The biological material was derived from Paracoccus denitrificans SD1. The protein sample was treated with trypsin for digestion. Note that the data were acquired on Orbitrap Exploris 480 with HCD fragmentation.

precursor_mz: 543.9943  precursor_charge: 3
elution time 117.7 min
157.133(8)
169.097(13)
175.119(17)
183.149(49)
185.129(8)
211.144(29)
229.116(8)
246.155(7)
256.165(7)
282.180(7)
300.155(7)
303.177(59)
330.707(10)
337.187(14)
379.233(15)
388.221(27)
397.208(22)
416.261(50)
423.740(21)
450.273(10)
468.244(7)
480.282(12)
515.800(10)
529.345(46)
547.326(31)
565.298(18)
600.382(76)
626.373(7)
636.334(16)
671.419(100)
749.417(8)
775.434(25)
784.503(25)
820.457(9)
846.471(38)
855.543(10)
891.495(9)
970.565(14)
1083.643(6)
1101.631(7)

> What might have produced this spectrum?
PIPAPALDALAALLGAR
Match probability: 0.99

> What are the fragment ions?
157.133 (AL-CO internal), 169.097 (PA internal), 175.119 (y1), 183.149 (a2), 185.129 (AL internal), 211.144 (b2), 229.116 (LD internal), 246.155 (y2), 256.165 (ALA internal), 282.180 (IPA internal), 300.155 (ALD internal), 303.177 (y3), 337.187 (PAPA internal), 379.233 (b4), 397.208 (PALD internal), 416.261 (y4), 450.273 (PAPAL internal), 468.244 (PALDA internal), 529.345 (y5), 547.326 (b6), 565.298 (PAPALD internal), 600.382 (y6), 626.373 (y13²⁺), 671.419 (y7), 775.434 (b8), 784.503 (y8), 846.471 (b9), 855.543 (y9), 970.565 (y10), 1083.643 (y11), 1101.631 (b12)